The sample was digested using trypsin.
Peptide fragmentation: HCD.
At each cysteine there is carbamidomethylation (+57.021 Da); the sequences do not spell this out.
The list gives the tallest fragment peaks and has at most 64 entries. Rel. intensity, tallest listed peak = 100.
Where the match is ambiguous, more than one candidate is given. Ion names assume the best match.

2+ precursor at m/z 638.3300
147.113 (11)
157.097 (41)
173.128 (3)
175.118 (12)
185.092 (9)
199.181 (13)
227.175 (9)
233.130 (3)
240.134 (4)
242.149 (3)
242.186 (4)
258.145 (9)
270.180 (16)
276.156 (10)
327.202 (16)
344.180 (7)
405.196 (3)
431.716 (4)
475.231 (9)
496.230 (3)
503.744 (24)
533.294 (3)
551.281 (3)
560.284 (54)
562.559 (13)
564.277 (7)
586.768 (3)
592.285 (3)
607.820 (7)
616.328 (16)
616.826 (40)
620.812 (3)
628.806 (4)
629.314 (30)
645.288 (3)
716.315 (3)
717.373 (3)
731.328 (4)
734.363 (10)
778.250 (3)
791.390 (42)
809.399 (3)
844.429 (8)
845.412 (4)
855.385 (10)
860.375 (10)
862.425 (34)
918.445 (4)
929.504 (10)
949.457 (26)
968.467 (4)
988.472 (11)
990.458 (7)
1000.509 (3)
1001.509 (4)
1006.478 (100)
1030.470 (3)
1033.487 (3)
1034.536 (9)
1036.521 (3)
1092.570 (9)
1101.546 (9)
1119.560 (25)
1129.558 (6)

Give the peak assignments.
147.113 is y1 | 157.097 is b1 | 242.186 is a2 | 258.145 is y2-H2O | 270.180 is b2 | 276.156 is y2 | 327.202 is b3 | 405.196 is y3 | 431.716 is y8++ | 475.231 is y9++ | 503.744 is y10++ | 533.294 is y4 | 551.281 is y11-H2O++ | 560.284 is y11++ | 734.363 is y6 | 791.390 is y7 | 862.425 is y8 | 949.457 is y9 | 988.472 is y10-H2O | 1000.509 is b10 | 1006.478 is y10 | 1101.546 is y11-H2O | 1119.560 is y11 | 1129.558 is b11

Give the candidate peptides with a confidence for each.
[Carbamyl]-LLGSAGSNKEEK
Match confidence: 99%